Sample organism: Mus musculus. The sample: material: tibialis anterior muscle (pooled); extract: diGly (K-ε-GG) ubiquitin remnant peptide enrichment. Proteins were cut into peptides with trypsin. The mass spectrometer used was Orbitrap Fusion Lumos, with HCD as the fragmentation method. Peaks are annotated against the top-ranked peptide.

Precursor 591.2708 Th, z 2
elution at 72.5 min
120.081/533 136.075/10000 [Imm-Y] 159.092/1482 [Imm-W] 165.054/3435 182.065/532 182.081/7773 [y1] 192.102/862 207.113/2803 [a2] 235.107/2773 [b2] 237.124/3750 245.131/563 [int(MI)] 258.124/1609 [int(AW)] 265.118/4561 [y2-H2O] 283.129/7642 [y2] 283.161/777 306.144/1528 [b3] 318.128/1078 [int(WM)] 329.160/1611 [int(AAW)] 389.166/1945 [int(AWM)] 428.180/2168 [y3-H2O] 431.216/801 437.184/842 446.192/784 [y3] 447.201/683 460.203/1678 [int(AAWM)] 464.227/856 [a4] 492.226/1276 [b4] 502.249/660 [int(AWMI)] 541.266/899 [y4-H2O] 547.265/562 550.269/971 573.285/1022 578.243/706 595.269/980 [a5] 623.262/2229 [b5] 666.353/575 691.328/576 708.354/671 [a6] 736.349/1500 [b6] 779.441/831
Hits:
#1 YAAWMIYTY, probability 99%
Mods: none; Elemental formula: C59H76N10O14S; Monoisotopic mass: 1180.5263 Da; Observed mass: 1180.527 Da; Termini: one end was not made by the enzyme; Order not shown by the fragments: Y1-A2